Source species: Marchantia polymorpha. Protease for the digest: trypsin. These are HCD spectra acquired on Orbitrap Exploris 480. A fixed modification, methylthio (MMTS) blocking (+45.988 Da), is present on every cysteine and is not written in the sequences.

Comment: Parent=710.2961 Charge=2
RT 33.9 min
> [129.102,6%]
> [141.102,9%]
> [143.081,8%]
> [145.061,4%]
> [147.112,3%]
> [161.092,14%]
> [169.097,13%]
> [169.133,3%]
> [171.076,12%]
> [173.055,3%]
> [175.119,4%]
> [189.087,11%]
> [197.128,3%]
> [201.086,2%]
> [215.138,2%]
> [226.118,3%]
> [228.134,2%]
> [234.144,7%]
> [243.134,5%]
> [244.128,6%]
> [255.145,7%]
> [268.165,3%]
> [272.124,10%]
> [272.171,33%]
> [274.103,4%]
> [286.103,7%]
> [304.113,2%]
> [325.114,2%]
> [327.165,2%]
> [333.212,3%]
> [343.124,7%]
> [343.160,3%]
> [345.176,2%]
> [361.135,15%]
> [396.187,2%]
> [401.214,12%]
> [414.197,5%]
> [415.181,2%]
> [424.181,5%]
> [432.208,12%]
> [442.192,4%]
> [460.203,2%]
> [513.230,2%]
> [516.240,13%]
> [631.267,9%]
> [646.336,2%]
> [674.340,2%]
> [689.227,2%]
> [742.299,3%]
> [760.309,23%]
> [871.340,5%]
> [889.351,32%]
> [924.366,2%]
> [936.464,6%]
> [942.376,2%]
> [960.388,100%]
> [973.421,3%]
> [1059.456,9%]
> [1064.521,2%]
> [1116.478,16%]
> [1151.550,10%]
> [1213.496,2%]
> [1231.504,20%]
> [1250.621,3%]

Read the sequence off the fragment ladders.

The precursor ion at m/z 710.2961 carries charge 2+, so its neutral mass is 1418.578 Da.

Here is the y series, read from the C-terminus and starting from water plus a proton (19.018):
y1 175.119: +156.101 = R
y2 272.171: +97.052 = P
y3 401.214: +129.043 = E
y4 516.240: +115.026 = D
y5 631.267: +115.027 = D
y6 760.309: +129.042 = E
y7 889.351: +129.042 = E
y8 960.388: +71.037 = A
y9 1059.456: +99.068 = V
y10 1116.478: +57.022 = G
y11 1231.504: +115.026 = a gap consistent with D
The last y ion falls 188.08 short of MH+, which corresponds to a gap (could be G + M, or S + T, in either order)

b series, read from the N-terminus, beginning at a proton (1.007):
b2 189.087: +188.080 = a gap (could be G + M, or S + T, in either order)
b3 304.113: +115.026 = a gap consistent with D
b4 361.135: +57.022 = G
b5 460.203: +99.068 = V

Reading, N- to C-terminus: <gap 188.080><gap 115.026>GVAEEDDEPR (unresolved stretches are given as masses).

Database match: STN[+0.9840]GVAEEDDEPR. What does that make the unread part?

188.080 Da is ST, whose residues add up to 188.080.
115.026 Da is N[+0.9840], whose residues add up to 115.027.
Calculated mass 1418.580 Da; observed 1418.578 Da.

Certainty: 99%
Matched peaks: 145.061 internal N[+0.9840]G-CO | 161.092 a2 | 171.076 b2-H2O | 173.055 internal N[+0.9840]G | 175.119 y1 | 189.087 b2 | 201.086 internal AE | 228.134 internal GVA | 255.145 y2-NH3 | 272.124 internal N[+0.9840]GV | 272.171 y2 | 274.103 internal TN[+0.9840]G | 286.103 b3-H2O | 304.113 b3 | 343.124 b4-H2O | 343.160 internal N[+0.9840]GVA | 361.135 b4 | 401.214 y3 | 432.208 a5 | 442.192 b5-H2O | 460.203 b5 | 513.230 b6-H2O | 516.240 y4 | 631.267 y5 | 742.299 y6-H2O | 760.309 y6 | 871.340 y7-H2O | 889.351 y7 | 942.376 y8-H2O | 960.388 y8 | 1059.456 y9 | 1116.478 y10 | 1213.496 y11-H2O | 1231.504 y11